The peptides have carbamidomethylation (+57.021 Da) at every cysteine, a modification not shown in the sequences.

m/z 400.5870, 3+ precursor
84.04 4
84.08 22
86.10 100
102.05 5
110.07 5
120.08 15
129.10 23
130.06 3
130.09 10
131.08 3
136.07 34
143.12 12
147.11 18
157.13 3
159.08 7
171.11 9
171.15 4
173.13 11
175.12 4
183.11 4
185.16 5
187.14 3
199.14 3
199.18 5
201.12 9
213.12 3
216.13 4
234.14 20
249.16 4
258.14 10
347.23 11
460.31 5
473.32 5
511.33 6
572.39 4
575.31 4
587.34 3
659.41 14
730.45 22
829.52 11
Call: LSAVVASVLRGK - almost certain, 99%
Formula: C53H98N16O15 | Matched intensity: 68% | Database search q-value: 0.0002 | Neutral mass: 1198.739 Da
Peak annotations: y1 = 147.11; y4 = 473.32; y5 = 572.39; y6 = 659.41; y7 = 730.45; y8 = 829.52; b2 = 201.12; y1-H2O = 129.10; y1-NH3 = 130.09; b2-H2O = 183.11; a2 = 173.13; int. SA-CO = 131.08; int. AV-CO = 143.12; int. SA = 159.08; int. AV = 171.11; int. VV-CO = 171.15; int. VV = 199.14; int. SAV = 258.14; Imm-K-NH3 = 84.08; Imm-L/I = 86.10

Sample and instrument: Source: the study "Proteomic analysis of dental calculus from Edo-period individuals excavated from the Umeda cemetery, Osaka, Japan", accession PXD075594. Sample details: organism: Homo sapiens; material: dental calculus (archaeological). The proteins were cleaved with trypsin. Instrument: Q Exactive Plus (fragmentation by HCD).